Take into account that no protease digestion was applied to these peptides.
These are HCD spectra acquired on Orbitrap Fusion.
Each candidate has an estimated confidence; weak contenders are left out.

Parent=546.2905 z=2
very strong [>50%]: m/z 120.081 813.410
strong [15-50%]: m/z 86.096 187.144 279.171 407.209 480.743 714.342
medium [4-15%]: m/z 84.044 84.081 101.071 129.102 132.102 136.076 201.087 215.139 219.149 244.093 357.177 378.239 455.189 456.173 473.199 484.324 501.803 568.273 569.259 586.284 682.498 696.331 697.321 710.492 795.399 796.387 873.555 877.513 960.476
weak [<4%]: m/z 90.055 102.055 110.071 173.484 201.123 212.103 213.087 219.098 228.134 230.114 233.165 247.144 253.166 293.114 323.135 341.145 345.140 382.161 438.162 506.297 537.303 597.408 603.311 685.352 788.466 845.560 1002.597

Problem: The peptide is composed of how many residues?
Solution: Peptide length = 9 residues.

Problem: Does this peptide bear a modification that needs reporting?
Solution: No.

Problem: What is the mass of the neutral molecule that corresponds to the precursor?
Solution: 1090.566 Da [(m/z − 1.00728) × 2].

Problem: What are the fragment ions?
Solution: {"84.044": "immonium Q-NH3", "86.096": "immonium L/I", "101.071": "a(1)", "120.081": "immonium F", "132.102": "y(1)", "212.103": "b(2)-H2O", "213.087": "b(2)-NH3", "219.149": "internal VF-CO", "228.134": "internal QV", "230.114": "b(2)", "244.093": "internal QD", "247.144": "internal VF", "279.171": "y(2)", "341.145": "b(3)-NH3", "345.140": "internal TQD", "357.177": "internal QDL", "378.239": "y(3)", "455.189": "b(4)-H2O", "456.173": "b(4)-NH3", "473.199": "b(4)", "506.297": "y(4)", "568.273": "b(5)-H2O", "569.259": "b(5)-NH3", "586.284": "b(5)", "696.331": "b(6)-H2O", "697.321": "b(6)-NH3", "714.342": "b(6)", "795.399": "b(7)-H2O", "796.387": "b(7)-NH3", "813.410": "b(7)", "960.476": "b(8)"}

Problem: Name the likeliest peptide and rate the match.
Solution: QTQDLQVFL
How sure: very high
Apparently also in the isolation window: TLLRLLYEA [z=2] - y(1) 90.055, b(2) 215.139, y(2) 219.098, y(3) 382.161, b(4) 484.324, b(5) 597.408, b(6) 710.492, b(7) 873.555, y(7) 877.513, b(8) 1002.597